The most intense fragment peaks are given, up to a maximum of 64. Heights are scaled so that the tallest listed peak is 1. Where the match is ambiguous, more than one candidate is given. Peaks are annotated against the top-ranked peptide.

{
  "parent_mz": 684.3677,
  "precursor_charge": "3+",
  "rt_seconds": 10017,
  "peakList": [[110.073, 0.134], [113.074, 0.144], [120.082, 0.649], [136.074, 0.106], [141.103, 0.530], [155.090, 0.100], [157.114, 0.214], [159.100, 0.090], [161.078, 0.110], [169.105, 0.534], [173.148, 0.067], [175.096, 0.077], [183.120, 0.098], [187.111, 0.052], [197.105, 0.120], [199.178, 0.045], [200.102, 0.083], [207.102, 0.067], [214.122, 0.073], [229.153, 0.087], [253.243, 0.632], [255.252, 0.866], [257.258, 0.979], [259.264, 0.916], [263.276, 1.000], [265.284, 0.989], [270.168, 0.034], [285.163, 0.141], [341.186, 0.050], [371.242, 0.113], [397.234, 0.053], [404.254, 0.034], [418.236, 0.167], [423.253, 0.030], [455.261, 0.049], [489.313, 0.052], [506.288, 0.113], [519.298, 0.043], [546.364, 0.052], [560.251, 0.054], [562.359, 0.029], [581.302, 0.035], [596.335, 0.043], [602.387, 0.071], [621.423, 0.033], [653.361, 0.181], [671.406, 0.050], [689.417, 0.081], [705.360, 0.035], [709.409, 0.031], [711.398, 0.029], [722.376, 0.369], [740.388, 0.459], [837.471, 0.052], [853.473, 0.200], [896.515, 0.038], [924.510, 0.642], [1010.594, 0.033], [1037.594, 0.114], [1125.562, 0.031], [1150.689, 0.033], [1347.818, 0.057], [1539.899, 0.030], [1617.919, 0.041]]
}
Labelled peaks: y6+ at 560.251; b2+ at 506.288; b3+ at 653.361; b4+ at 740.388; b5+ at 853.473; b6+ at 924.510; b7+ at 1037.594; b8+ at 1150.689; b4-H2O+ at 722.376; a6+ at 896.515; internal AAG at 200.102; F immonium at 120.082
Candidate sequences: {"[+304.2071]-SNFSLAILNVGAPAAGMN": 0.90}
Modifications: a TMTpro tag on the N-terminus | Error: -1.4 ppm | Backbone bonds with an ion: 8 of 17 | Neutral mass: 2050.081 Da

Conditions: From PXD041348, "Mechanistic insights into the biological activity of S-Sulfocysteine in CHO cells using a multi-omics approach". Species sampled: Cricetulus griseus. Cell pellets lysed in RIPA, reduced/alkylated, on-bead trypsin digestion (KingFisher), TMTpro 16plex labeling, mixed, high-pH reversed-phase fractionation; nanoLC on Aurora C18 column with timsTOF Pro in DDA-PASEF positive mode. Experimental condition: run type: fraction series; strain: CHO-K1 GS; material: cells; extract: tryptic peptides, high pH reversed-phase fraction; fraction: fraction 4. The enzyme used for digestion was trypsin. The measurements were made on timsTOF Pro.